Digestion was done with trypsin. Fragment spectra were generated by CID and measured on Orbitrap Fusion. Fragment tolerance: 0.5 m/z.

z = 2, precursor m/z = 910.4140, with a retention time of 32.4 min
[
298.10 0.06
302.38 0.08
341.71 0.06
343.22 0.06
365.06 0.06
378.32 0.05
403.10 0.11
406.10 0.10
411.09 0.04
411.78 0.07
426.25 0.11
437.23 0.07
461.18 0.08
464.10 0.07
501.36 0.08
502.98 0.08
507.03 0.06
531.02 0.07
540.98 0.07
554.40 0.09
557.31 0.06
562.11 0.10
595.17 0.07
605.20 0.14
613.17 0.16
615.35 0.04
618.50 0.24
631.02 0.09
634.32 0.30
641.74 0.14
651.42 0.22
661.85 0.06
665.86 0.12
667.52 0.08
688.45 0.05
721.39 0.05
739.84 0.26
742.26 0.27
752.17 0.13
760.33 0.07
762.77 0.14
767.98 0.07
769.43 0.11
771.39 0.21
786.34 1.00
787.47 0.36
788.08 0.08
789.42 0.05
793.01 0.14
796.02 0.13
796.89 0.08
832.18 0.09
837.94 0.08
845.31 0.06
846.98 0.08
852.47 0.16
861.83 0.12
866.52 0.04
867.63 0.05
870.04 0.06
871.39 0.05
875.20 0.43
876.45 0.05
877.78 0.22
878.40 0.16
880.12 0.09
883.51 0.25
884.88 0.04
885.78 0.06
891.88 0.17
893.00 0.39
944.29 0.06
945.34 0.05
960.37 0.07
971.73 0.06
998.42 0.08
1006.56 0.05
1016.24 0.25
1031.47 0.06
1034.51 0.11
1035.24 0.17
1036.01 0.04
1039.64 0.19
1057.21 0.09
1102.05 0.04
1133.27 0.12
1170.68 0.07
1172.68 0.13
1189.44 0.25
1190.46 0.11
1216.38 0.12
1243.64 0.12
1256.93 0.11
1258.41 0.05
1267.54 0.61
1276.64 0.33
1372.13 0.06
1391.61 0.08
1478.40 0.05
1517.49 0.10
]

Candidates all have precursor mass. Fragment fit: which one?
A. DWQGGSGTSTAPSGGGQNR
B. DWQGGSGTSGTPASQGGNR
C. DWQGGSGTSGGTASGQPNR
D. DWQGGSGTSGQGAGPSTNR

It's B: DWQGGSGTSGTPASQGGNR.

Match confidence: high
Identified fragments:
403.10: y4
618.50: y6
786.34: y8
1031.47: y11
1189.44: y13
1276.64: y14
667.52: y15++
631.02: b6
688.45: b7
789.42: b8
1034.51: b11
769.43: y8-NH3
613.17: b6-H2O
771.39: b8-H2O
787.47: y8 13C
1190.46: y13 13C